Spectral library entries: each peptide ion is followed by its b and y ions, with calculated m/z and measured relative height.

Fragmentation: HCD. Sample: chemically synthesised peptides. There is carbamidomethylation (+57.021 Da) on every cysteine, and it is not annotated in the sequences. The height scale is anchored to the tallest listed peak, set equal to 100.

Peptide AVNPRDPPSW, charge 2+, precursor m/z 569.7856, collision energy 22
[171.113, 44] = b2
[205.097, 36] = y1
[285.156, 44] = b3
[292.129, 2] = y2
[375.698, 4] = b7++
[389.182, 12] = y3
[424.225, 15] = b8++
[427.711, 8] = y7++
[467.741, 9] = b9++
[484.733, 100] = y8++
[486.235, 47] = y4
[534.267, 5] = y9++
[538.310, 8] = b5
[601.262, 6] = y5
[653.337, 51] = b6
[750.389, 14] = b7
[757.363, 3] = y6
[847.442, 1] = b8
[854.416, 96] = y7
[934.474, 45] = b9
[968.458, 73] = y8

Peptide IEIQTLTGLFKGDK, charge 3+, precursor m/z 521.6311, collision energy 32
[147.113, 23] = y1
[243.134, 100] = b2
[356.218, 12] = b3
[447.256, 3] = y4
[604.338, 47] = y11++
[660.880, 97] = y12++
[725.401, 41] = y13++
[764.430, 6] = y7
[865.478, 7] = y8
[1079.609, 3] = y10
[1207.668, 4] = y11

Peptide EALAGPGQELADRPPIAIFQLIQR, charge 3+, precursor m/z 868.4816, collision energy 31
[175.119, 6] = y1
[201.087, 46] = b2
[303.178, 2] = y2
[314.171, 35] = b3
[385.208, 7] = b4
[416.262, 3] = y3
[442.230, 5] = b5
[529.346, 4] = y4
[596.304, 2] = b7
[648.395, 4] = y11++
[657.404, 7] = y5
[724.362, 3] = b8
[726.446, 27] = y12++
[783.959, 9] = y13++
[804.473, 10] = y6
[819.478, 29] = y14++
[853.405, 2] = b9
[876.020, 29] = y15++
[917.557, 3] = y7
[940.541, 34] = y16++
[988.594, 7] = y8
[1004.571, 9] = y17++
[1033.081, 16] = y18++
[1081.608, 71] = y19++
[1110.118, 100] = y20++
[1145.637, 44] = y21++
[1202.179, 5] = y22++
[1295.783, 6] = y11

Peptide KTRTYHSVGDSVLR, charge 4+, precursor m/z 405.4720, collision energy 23
[144.605, 2] = y2++
[175.119, 10] = y1
[194.139, 4] = y3++
[237.655, 5] = y4++
[263.145, 1] = b6+++
[288.203, 100] = y2
[292.156, 6] = b7+++
[295.169, 2] = y5++
[325.179, 3] = b8+++
[344.186, 4] = b9+++
[373.214, 1] = y7++
[382.528, 15] = b10+++
[387.271, 25] = y3
[394.214, 13] = b6++
[411.539, 9] = b11+++
[411.879, 6] = y11+++
[437.730, 26] = b7++
[474.303, 24] = y4
[487.264, 8] = b8++
[497.595, 3] = y13+++
[515.775, 9] = b9++
[573.289, 30] = b10++
[589.330, 8] = y5
[616.805, 42] = b11++
[617.315, 21] = y11++
[646.352, 35] = y6
[666.339, 3] = b12++
[745.420, 1] = y7
[787.421, 1] = b6

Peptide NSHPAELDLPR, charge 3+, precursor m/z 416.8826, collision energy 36
[136.589, 3] = y2++
[175.119, 74] = y1
[193.132, 1] = y3++
[254.119, 1] = b5++
[272.172, 100] = y2
[339.141, 27] = b3
[375.182, 1] = b7++
[385.256, 99] = y3
[436.194, 3] = b4
[455.753, 1] = y8++
[500.283, 80] = y4
[507.231, 11] = b5
[613.367, 18] = y5
[636.274, 17] = b6
[742.409, 6] = y6
[749.358, 1] = b7
[813.446, 6] = y7
[864.385, 2] = b8
[910.499, 17] = y8

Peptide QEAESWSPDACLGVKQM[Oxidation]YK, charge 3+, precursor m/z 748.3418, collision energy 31
[147.113, 10] = y1
[258.108, 20] = b2
[310.176, 10] = y2
[329.146, 11] = b3
[457.212, 6] = y3
[585.270, 5] = y4
[607.307, 18] = y10++
[664.820, 10] = y11++
[713.347, 100] = y12++
[756.863, 60] = y13++
[812.433, 4] = y6
[849.903, 15] = y14++
[869.455, 34] = y7
[893.419, 26] = y15++
[893.907, 15] = b16++
[957.940, 3] = y16++
[982.539, 13] = y8
[993.458, 10] = y17++
[1142.570, 10] = y9
[1328.634, 5] = y11
[1425.687, 19] = y12

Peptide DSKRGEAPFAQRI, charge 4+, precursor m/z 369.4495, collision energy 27
[132.102, 16] = y1
[203.066, 8] = b2
[288.203, 14] = y2
[337.167, 8] = b6++
[372.685, 100] = b7++
[416.262, 73] = y3
[421.212, 55] = b8++
[487.299, 96] = y4
[494.746, 23] = b9++
[634.367, 12] = y5
[673.326, 7] = b6
[744.363, 9] = b7

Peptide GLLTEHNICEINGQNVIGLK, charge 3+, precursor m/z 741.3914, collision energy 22
[147.113, 27] = y1
[171.113, 12] = b2
[260.197, 5] = y2
[284.197, 8] = b3
[317.218, 50] = y3
[385.245, 4] = b4
[386.240, 5] = y7++
[414.751, 4] = y8++
[430.302, 22] = y4
[439.740, 5] = b8++
[471.772, 20] = y9++
[519.755, 16] = b9++
[528.314, 12] = y10++
[529.371, 4] = y5
[584.277, 92] = b10++
[592.835, 3] = y11++
[640.819, 38] = b11++
[643.414, 18] = y6
[651.346, 56] = b6
[672.851, 12] = y12++
[697.840, 24] = b12++
[726.351, 17] = b13++
[765.389, 4] = b7
[771.472, 13] = y7
[790.380, 6] = b14++
[828.494, 66] = y8
[847.402, 9] = b15++
[878.473, 24] = b8
[896.936, 19] = b16++
[919.465, 3] = y16++
[942.537, 100] = y9
[953.478, 15] = b17++
[969.989, 13] = y17++
[981.989, 4] = b18++
[1026.531, 10] = y18++
[1038.504, 15] = b9
[1038.531, 15] = b19++
[1055.621, 11] = y10
[1167.546, 39] = b10
[1184.663, 7] = y11
[1280.630, 15] = b11

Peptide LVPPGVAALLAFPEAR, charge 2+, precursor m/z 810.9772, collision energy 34
[175.119, 16] = y1
[213.160, 6] = b2
[246.156, 9] = y2
[310.213, 3] = b3
[472.251, 6] = y4
[619.320, 7] = y5
[656.375, 8] = y13++
[690.357, 10] = y6
[704.901, 100] = y14++
[803.441, 12] = y7
[916.525, 8] = y8
[987.562, 9] = y9
[1058.599, 9] = y10
[1214.689, 5] = y12
[1311.742, 8] = y13
[1408.795, 3] = y14